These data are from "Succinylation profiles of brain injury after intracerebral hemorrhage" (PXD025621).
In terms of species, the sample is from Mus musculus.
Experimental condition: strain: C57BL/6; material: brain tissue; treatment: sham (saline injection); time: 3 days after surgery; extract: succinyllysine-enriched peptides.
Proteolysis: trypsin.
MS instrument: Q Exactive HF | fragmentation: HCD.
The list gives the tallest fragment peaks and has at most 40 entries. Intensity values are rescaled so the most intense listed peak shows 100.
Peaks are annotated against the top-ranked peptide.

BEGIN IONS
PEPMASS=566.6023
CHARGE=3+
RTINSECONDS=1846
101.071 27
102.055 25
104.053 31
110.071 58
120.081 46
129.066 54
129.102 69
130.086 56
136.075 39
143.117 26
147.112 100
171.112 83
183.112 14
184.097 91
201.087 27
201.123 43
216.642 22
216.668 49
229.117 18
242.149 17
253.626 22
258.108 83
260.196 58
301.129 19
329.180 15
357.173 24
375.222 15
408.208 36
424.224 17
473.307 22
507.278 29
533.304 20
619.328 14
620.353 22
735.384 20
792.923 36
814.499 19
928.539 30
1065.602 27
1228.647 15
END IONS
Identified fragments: y1 at 147.112; y4 at 408.208; y5 at 507.278; y6 at 620.353; y7 at 735.384; y1-H2O at 129.102; y1-NH3 at 130.086; imm M at 104.053
Top candidate: MVK[Succinyl]GMGGAMDLVSSSK
Confidence: 90%
Molecular formula: C69H120N18O25S3
Monoisotopic mass: 1696.7834 Da
Cleavages seen: 5 of 15
Organism: Mus musculus
Neutral mass: 1696.785 Da